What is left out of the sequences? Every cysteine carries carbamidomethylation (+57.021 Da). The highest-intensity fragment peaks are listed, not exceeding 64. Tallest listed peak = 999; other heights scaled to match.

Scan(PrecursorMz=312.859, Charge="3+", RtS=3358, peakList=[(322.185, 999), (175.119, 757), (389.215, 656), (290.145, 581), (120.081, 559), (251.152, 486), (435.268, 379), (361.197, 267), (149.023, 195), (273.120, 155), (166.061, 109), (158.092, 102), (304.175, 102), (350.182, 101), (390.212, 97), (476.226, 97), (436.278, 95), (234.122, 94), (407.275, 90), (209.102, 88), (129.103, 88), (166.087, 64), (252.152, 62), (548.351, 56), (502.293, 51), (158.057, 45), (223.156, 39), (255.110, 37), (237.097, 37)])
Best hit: IHALLVDR - 0.99
PTMs: none; Order not fixed by the main ion series: I1-H2
Peak annotations: {"158.09": "y1-NH3", "175.12": "y1", "209.10": "internal HA", "223.16": "a2", "251.15": "b2", "273.12": "y2-NH3", "290.15": "y2", "304.18": "b3-H2O", "322.19": "b3", "389.22": "y3", "407.28": "a4", "435.27": "b4", "502.29": "y4", "548.35": "b5"}

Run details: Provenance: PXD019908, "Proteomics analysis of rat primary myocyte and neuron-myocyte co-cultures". The material is from Rattus norvegicus. The study asks how sympathetic neurons affect cardiomyocyte network dynamics and conduction, using neonatal rat cardiomyocyte monocultures and sympathetic stellate neuron–cardiomyocyte co-cultures. Label-free proteomics compared co-cultures with myocyte monocultures. Only the co-culture runs are in this set. Conditions of this sample: material: neonatal cardiomyocyte and sympathetic neuron co-culture cells; treatment: co-culture with sympathetic stellate neurons. The peptides come from proteins digested with trypsin. Data acquired on Q Exactive.